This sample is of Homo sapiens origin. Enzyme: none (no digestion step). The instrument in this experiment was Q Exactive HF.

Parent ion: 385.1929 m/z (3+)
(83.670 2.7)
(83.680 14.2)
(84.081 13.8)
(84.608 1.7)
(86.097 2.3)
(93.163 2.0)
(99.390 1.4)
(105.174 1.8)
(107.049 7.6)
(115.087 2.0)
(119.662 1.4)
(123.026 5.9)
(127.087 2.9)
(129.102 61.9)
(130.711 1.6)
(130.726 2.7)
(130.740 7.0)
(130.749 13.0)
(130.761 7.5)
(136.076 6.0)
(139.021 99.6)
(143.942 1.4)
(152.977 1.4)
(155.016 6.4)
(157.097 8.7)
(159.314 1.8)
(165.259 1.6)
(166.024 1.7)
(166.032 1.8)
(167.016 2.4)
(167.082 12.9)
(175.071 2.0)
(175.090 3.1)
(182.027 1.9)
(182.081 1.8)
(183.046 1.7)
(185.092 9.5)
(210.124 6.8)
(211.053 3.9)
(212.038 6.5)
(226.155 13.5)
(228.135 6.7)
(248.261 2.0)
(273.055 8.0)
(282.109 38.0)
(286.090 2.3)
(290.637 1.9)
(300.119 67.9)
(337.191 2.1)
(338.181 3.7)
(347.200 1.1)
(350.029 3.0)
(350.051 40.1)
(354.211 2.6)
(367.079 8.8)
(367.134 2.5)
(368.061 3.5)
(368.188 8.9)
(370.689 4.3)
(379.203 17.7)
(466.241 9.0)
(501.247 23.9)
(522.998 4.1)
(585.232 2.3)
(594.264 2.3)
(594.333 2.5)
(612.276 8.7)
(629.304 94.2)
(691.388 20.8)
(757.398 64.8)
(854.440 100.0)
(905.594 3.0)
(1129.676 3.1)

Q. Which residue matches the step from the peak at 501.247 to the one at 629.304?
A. They sit 128.057 apart, and that matches glutamine (Q) (residue mass 128.059).

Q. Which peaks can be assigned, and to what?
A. 629.304 is y4; 300.119 is b3; 757.398 is y5; 282.109 is b3-H2O; 501.247 is y3; 379.203 is y5++; 84.081 is imm(K-NH3); 226.155 is internal PK; 167.082 is b2-H2O; 185.092 is b2; 612.276 is y4-NH3; 157.097 is a2; 136.076 is imm(Y); 370.689 is y5-NH3++; 338.181 is y2; 354.211 is internal PKQ; 182.081 is y1

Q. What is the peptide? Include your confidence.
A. PSDPKQYRY
Confidence: 99%

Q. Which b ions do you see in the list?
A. b2 and b3.

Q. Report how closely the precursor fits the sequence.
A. Since the calculated m/z is 385.1927, the error works out to +0.4 ppm.